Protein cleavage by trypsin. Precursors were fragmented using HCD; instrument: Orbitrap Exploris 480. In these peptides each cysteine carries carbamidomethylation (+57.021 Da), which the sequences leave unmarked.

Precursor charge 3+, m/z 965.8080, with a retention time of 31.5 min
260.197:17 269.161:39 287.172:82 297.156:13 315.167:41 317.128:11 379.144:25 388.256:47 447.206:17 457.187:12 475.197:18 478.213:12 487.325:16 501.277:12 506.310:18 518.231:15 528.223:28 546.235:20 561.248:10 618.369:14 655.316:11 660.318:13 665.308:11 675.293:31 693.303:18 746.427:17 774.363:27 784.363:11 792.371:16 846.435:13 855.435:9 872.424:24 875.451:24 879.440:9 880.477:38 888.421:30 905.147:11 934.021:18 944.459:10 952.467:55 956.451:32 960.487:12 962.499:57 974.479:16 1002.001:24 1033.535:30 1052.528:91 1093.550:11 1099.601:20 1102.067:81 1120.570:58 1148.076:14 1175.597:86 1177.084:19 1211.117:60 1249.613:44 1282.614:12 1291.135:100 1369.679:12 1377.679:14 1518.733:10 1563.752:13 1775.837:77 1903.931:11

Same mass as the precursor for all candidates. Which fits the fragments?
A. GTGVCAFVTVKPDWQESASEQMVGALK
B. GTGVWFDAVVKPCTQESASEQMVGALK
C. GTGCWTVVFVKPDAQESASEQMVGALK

A
Matches among the b and y ions: 27 for A, 16 for B and 16 for C.

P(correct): 99%
Peak labels:
1291.135: y23^2
1052.528: y19^2
1175.597: y21^2
287.172: a4
1102.067: y20^2
1775.837: b16
1211.117: y22^2
1120.570: b11
962.499: y9
952.467: y17^2
388.256: y4
1249.613: y12
315.167: b4
675.293: b7-H2O
888.421: b16^2
1033.535: y10
528.223: b6-H2O
774.363: b8-H2O
379.144: internal CAF
1002.001: y18^2
546.235: b6
475.197: b5
693.303: b7
447.206: a5
746.427: y7
260.197: y2
487.325: y5
792.371: b8
974.479: b10-H2O
1377.679: y13
618.369: y6
1563.752: y14
297.156: b4-H2O
478.213: internal VCAF
1282.614: y23-NH3^2
457.187: b5-H2O
317.128: internal GVC
665.308: a7
1093.550: y20-NH3^2
1903.931: y17
1518.733: b14